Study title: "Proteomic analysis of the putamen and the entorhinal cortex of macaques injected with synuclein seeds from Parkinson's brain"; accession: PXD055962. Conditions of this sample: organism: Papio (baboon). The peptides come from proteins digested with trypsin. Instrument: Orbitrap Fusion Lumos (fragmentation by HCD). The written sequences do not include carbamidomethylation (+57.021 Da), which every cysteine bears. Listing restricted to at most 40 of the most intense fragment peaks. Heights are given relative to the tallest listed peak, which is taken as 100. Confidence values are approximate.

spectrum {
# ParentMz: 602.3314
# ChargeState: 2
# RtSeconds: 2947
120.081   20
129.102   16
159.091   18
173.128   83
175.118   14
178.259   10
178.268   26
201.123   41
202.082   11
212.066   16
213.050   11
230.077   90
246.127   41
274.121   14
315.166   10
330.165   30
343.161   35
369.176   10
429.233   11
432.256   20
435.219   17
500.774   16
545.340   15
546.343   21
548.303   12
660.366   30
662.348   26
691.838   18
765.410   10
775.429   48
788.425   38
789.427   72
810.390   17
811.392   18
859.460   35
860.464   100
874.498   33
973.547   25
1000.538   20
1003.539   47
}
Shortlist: {"SLEVLNLSSNK": "99%"}
Modified residues: none
Calculated mass: 1202.6507 Da
Explained intensity: 33%
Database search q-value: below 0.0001
Protein: Oligodendrocyte-myelin glycoprotein (OMG, A0A096N4E2)
Neutral mass: 1202.648 Da
Residues the ladder does not order: S1-L2, S8-K11
What each peak is: 129.102: y1-H2O; 173.128: a2; 201.123: b2; 315.166: internal NLS; 330.165: b3; 429.233: b4; 435.219: y4; 548.303: y5; 662.348: y6; 775.429: y7; 874.498: y8; 1003.539: y9
Likely also present: DNLAQDLGTVR/2 at m/z 601.31, with 175.118: y1; 230.077: b2; 343.161: b3; 432.256: y4; 545.340: y5; 660.366: y6; 788.425: y7; 859.460: y8